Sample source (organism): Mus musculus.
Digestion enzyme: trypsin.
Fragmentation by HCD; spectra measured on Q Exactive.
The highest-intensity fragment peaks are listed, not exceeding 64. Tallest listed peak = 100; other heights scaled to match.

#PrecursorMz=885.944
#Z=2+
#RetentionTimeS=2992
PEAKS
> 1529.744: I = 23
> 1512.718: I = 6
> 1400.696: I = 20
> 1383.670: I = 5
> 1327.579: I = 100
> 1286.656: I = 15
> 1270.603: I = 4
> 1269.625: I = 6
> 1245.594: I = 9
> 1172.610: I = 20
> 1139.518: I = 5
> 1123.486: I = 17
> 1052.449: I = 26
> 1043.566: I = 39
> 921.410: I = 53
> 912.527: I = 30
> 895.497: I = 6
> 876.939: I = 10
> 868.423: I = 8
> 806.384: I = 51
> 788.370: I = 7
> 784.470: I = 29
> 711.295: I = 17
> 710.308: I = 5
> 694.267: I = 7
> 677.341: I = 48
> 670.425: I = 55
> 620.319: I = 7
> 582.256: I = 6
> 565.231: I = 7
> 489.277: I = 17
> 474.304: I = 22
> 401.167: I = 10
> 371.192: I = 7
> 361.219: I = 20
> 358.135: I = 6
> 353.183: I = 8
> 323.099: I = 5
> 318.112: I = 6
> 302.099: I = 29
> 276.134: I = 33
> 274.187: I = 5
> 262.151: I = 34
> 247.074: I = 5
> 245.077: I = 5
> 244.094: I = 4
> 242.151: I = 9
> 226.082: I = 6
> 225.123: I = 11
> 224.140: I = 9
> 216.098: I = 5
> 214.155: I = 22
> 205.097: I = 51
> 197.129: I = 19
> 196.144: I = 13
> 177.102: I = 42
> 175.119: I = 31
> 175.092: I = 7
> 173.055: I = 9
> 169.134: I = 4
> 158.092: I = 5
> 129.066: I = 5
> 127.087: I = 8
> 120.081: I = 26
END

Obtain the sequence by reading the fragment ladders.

Precursor neutral mass is 1769.873 Da (m/z 885.944, charge state 2+).

y fragments, read from the C-terminus, starting with one water and one proton (19.018):
y1 175.119: +156.101 = R
y2 262.151: +87.032 = S
y3 361.219: +99.068 = V
y4 474.304: +113.085 = L/I
y6 670.425: +196.121 = perhaps P + V (order unknown)
y7 784.470: +114.045 = N
y8 912.527: +128.057 = Q
y9 1043.566: +131.039 = M
y10 1172.610: +129.044 = E
y11 1286.656: +114.046 = N
y12 1400.696: +114.040 = N
y13 1529.744: +129.048 = E
Mass difference, last y ion to MH+: 241.14 = perhaps L/I + Q (order unknown)

From a start of one proton (1.007), the b ions read from the N-terminal end:
b2 242.151: +241.144 = perhaps L/I + Q (order unknown)
b3 371.192: +129.041 = E

That gives <241.144>ENNEMQN<196.121>LVSR; these steps do not settle the rest. Any L could be I.

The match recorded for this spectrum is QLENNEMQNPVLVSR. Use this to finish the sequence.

241.144 Da is QL, whose residues add up to 241.143.
196.121 Da is PV, whose residues add up to 196.121.
The peptide's calculated mass is 1769.873 Da.

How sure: confident
Ion assignments: 175.119 (y1+), 262.151 (y2+), 361.219 (y3+), 474.304 (y4+), 670.425 (y6+), 784.470 (y7+), 912.527 (y8+), 1043.566 (y9+), 1172.610 (y10+), 1286.656 (y11+), 1400.696 (y12+), 1529.744 (y13+), 242.151 (b2+), 371.192 (b3+), 158.092 (y1-NH3+), 895.497 (y8-NH3+), 1269.625 (y11-NH3+), 1383.670 (y12-NH3+), 1512.718 (y13-NH3+), 224.140 (b2-H2O+), 225.123 (b2-NH3+), 353.183 (b3-H2O+), 582.256 (b5-NH3+), 710.308 (b6-H2O+), 711.295 (b6-NH3+), 214.155 (a2+), 876.939 (p-H2O++), 169.134 (PV-CO internal), 197.129 (PV internal), 216.098 (EN-CO internal), 226.082 (EN-H2O internal), 244.094 (EN internal), 358.135 (ENN internal)